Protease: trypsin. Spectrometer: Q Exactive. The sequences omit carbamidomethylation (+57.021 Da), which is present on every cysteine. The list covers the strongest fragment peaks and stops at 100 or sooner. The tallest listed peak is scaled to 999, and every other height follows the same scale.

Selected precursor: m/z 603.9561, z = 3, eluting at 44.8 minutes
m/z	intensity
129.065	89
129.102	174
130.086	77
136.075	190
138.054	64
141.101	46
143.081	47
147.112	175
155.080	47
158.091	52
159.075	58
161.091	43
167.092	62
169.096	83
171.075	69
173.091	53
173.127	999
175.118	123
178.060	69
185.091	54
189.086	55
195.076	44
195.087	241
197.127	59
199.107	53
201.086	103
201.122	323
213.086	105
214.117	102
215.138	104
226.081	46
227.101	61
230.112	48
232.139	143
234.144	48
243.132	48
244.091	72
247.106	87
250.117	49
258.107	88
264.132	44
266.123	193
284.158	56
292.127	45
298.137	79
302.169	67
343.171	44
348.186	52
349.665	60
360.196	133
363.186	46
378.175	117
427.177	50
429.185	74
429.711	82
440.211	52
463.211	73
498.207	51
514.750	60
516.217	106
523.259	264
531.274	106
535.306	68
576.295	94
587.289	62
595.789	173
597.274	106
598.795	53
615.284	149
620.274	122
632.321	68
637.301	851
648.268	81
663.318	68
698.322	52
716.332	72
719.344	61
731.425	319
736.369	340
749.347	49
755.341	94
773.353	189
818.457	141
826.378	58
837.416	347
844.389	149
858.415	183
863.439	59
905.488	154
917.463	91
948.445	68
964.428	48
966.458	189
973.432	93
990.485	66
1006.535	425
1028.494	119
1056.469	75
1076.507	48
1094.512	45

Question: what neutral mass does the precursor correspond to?
1808.846 Da, which is the difference m/z − 1.00728 multiplied by 3.

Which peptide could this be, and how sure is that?
GHAYSVTGAETVNYQGR
Confidence in the match: near certain

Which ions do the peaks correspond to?
173.127  VT-CO internal
637.301  y5
837.416  y7
736.369  y6
201.122  VT internal
523.259  y4
195.087  b2
266.123  b3
136.075  imm Y
966.458  y8
773.353  b8
844.389  b9
615.284  b6
232.139  y2
360.196  y3
175.118  y1
620.274  y5-NH3
378.175  b8-H2O 2+
516.217  b5
597.274  b6-H2O
201.086  AE internal
214.117  VN internal
755.341  b8-H2O
973.432  b10
129.065  GA internal
258.107  GAE internal
1056.469  b11-H2O
429.185  b4
716.332  b7
948.445  y8-H2O
167.092  a2
587.289  a6
719.344  y6-NH3
349.665  b7-H2O 2+
159.075  TG internal
826.378  b9-H2O
173.091  AE-CO internal
158.091  y1-NH3
698.322  b7-H2O
498.207  b5-H2O
230.112  TGA internal
1076.507  y10-H2O
1094.512  y10
343.171  y3-NH3
Another precursor seems to contribute: QYNNLLDNSK [z=2] - y1 147.112, y2 234.144, b2 292.127, y3 348.186, y4 463.211, y5 576.295, y8 917.463